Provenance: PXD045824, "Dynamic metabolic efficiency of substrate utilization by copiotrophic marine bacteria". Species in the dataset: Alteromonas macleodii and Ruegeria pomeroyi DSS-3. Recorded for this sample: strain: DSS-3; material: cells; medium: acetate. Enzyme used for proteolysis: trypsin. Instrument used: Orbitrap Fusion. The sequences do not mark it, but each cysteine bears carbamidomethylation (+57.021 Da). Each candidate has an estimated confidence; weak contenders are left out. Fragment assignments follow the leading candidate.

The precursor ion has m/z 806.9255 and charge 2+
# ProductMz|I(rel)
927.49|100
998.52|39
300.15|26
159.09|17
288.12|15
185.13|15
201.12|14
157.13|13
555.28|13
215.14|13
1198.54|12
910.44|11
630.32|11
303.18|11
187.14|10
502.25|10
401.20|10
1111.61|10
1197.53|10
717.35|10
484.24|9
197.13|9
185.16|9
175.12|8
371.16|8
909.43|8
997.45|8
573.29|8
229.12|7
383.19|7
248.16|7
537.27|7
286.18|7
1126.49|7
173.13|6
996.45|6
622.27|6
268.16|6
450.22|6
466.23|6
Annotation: int LA-CO 157.13; int LS-CO 173.13; y1 175.12; int LA 185.13; a2 187.14; b2-H2O 197.13; int LS 201.12; b2 215.14; b3-H2O 268.16; b3 286.18; int TAD 288.12; y2 303.18; b4-H2O 383.19; b4 401.20; b5-H2O 484.24; b5 502.25; y5 630.32; y6 717.35; y8 927.49; y9 998.52; y10 1111.61
Proposed sequence: ITADTLAPLSPTEQR
Chance of being right: 0.90
Runners-up: -
Modified residues: none
Formula: C69H117N19O25
Calculated mass: 1611.8468 Da
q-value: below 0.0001